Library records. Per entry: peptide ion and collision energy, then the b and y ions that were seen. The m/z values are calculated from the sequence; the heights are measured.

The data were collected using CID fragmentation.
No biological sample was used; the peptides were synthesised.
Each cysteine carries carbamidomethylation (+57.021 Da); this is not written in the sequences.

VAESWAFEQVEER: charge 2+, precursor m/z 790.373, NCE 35
300.155	3	b3
304.162	7	y2
387.187	6	b4
433.204	13	y3
468.725	1	y7++
532.273	11	y4
573.267	16	b5
597.283	3	y9++
640.799	6	y10++
644.304	15	b6
660.331	19	y5
705.320	26	y11++
740.839	7	y12++
920.415	6	b8
936.442	64	y7
1007.479	100	y8
1048.473	6	b9
1147.542	11	b10
1193.559	33	y9
1276.584	7	b11
1280.591	13	y10
1405.627	4	b12
1409.633	3	y11

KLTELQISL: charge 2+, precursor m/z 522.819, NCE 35
219.134	50	y2
242.186	6	b2
332.218	22	y3
343.234	5	b3
357.213	2	b6++
413.755	10	b7++
457.271	60	b8++
460.277	26	y4
472.277	15	b4
573.361	12	y5
585.361	35	b5
702.403	4	y6
713.419	47	b6
803.451	4	y7
826.503	100	b7
913.535	33	b8

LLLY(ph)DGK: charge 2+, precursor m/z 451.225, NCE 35
204.134	5	y2
227.175	31	b2
319.161	1	y3
338.141	2	y5++
340.259	4	b3
394.683	2	y6++
562.191	13	y4
583.289	1	b4
675.275	100	y5
698.316	9	b5
788.359	4	y6